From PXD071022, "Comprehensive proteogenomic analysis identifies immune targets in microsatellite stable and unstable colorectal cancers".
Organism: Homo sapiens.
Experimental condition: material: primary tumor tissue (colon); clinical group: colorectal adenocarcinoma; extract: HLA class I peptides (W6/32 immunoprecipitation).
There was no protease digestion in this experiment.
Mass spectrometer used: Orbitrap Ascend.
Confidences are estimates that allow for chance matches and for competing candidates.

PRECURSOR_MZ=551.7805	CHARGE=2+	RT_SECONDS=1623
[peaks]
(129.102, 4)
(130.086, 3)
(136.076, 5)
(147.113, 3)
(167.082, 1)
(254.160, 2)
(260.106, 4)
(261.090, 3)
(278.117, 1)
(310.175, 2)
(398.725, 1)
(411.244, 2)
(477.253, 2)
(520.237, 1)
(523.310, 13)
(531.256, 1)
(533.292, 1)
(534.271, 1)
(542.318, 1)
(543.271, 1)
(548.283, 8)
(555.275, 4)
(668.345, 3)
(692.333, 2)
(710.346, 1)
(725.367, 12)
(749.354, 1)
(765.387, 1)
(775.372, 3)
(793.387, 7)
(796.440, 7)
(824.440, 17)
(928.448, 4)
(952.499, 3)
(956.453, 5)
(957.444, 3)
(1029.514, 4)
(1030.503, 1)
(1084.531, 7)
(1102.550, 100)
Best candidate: RIYDSGTYK
Match confidence: 99%
Share of listed intensity explained: 62%
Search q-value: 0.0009
From protein: Platelet endothelial cell adhesion molecule (PECAM1, P16284)
Position in protein: 100-108
Organism: Homo sapiens
Measured neutral mass: 1101.546 Da
Order taken from the database: R1-D4, S5-G6
Peaks accounted for:
129.102,y1-H2O
130.086,y1-NH3
136.076,imm(Y)
147.113,y1
310.175,y2
531.256,b4-NH3
543.271,precursor-NH3^2
548.283,b4
555.275,y5
692.333,b6
765.387,a7
775.372,b7-H2O
793.387,b7
928.448,y8-H2O
956.453,b8
1102.550,precursor